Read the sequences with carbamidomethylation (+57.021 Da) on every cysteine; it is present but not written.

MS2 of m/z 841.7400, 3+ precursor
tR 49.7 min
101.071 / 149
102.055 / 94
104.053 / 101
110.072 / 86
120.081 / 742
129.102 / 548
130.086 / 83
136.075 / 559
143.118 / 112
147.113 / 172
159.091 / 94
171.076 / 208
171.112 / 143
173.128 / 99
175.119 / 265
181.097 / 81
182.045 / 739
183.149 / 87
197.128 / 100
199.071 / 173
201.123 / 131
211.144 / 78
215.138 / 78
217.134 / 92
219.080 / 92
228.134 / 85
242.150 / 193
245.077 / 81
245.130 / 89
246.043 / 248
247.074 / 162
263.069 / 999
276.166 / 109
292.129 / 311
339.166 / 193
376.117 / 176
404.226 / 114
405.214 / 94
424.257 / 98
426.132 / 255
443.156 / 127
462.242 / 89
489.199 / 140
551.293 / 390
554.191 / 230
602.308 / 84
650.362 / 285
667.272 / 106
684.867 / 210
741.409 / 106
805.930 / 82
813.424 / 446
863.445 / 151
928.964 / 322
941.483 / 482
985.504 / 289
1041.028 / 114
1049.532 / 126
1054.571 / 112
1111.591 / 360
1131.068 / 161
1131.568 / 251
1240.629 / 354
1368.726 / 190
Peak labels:
101.071 → imm. Q
102.055 → imm. E
104.053 → imm. M
120.081 → imm. F
136.075 → imm. Y
143.118 → internal GI-CO
171.112 → internal GI
175.119 → y1
199.071 → b2-CH4SO
217.134 → internal IM-CO
219.080 → internal MD-CO
242.150 → internal QI
245.077 → internal DE
245.130 → internal IM
247.074 → internal MD
263.069 → b2
276.166 → y2
292.129 → internal YQ
376.117 → internal MDE
404.226 → y3
405.214 → internal YQI
426.132 → b3
462.242 → y7-H2O^2+
489.199 → internal IMDE
551.293 → y4
554.191 → b4
650.362 → y5
667.272 → b5
684.867 → y11^2+
741.409 → y12^2+
805.930 → y13^2+
813.424 → y6
863.445 → y14^2+
928.964 → y15^2+
941.483 → y7
985.504 → y16^2+
1041.028 → y17-NH3^2+
1049.532 → y17^2+
1054.571 → y8
1111.591 → y9
1131.068 → y18^2+
1131.568 → y18^2+ 13C
1240.629 → y10
1368.726 → y11
Peptide call: DM(+15.99)YQIMDEIKEGIQYVFQTR
Confidence: 90%
Molecular formula: C111H171N27O36S2
Theoretical neutral mass: 2522.1821 Da
Error: +6.3 ppm
Matched intensity: 75%
Bonds covered: 18 of 19
Protein: Alanine--glyoxylate aminotransferase (AGXT, P21549)
Protein's organism: Homo sapiens
Observed mass: 2522.198 Da
Stretches of unproven order: D1-M2

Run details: In terms of species, the sample is from Homo sapiens. Proteins were cut into peptides with trypsin. The experiment used HCD for fragmentation.